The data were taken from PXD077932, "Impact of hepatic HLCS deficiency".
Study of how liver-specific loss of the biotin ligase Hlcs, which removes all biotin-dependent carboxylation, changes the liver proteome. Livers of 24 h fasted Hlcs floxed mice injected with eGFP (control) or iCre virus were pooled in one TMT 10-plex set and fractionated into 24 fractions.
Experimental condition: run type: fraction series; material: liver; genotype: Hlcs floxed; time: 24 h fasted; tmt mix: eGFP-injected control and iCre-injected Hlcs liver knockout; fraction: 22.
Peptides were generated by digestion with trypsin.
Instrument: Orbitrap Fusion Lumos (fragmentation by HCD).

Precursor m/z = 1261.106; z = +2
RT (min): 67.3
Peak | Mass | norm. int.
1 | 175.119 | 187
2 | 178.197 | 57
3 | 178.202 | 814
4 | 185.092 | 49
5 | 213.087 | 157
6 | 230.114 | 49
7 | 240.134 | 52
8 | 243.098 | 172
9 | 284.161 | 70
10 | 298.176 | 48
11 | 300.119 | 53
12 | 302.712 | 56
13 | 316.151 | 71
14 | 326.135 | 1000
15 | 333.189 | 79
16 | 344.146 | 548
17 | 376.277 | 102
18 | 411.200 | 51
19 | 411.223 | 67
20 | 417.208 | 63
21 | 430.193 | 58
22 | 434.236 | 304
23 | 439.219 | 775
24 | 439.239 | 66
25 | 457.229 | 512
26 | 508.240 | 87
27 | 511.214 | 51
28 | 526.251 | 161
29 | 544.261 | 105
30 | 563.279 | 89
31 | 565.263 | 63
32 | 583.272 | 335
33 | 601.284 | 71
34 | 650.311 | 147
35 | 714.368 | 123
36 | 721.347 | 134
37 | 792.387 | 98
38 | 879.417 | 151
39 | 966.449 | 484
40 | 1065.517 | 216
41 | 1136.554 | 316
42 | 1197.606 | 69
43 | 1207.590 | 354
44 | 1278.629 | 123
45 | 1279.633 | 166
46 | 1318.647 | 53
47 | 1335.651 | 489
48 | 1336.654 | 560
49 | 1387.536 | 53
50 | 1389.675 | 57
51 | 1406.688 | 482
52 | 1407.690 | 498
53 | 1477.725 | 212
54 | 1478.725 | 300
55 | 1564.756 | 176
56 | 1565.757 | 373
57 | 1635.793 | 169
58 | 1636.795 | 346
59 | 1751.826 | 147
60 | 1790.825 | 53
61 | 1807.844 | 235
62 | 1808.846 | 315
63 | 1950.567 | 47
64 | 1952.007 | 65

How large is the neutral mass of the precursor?
The m/z less the proton mass (1.00728), all multiplied by 2, is 2520.197 Da.

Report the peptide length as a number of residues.
28 residues.

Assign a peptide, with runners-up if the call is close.
[+42.0106]-AETLSGLGDASAAGAAAVSSAASETGTR
Estimated confidence: near certain

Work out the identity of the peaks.
175.119 is y1; 230.114 is int(ASA); 243.098 is b2; 316.151 is a3; 326.135 is b3-H2O; 333.189 is y3; 344.146 is b3; 417.208 is y4-NH3; 434.236 is y4; 439.219 is b4-H2O; 457.229 is b4; 526.251 is b5-H2O; 544.261 is b5; 563.279 is y5; 583.272 is b6-H2O; 601.284 is b6; 650.311 is y6; 714.368 is b7; 721.347 is y7; 792.387 is y8; 879.417 is y9; 966.449 is y10; 1065.517 is y11; 1136.554 is y12; 1207.590 is y13; 1278.629 is y14; 1279.633 is y14 M+1; 1335.651 is y15; 1336.654 is y15 M+1; 1406.688 is y16; 1407.690 is y16 M+1; 1477.725 is y17; 1478.725 is y17 M+1; 1564.756 is y18; 1635.793 is y19; 1790.825 is y21-NH3; 1807.844 is y21; 1808.846 is y21 M+1

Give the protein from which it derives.
Scaffold attachment factor B1 (Safb, D3YXK2), residues 2 to 29.

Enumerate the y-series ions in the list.
y1, y3, y4, y5, y6, y7, y8, y9, y10, y11, y12, y13, y14, y15, y16, y17, y18, y19 and y21.

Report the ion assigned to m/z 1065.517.
m/z: 1065.517 | Ion: y11 | Description: the last 11 residues (VSSAASETGTR), charge 1+

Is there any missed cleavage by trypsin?
No.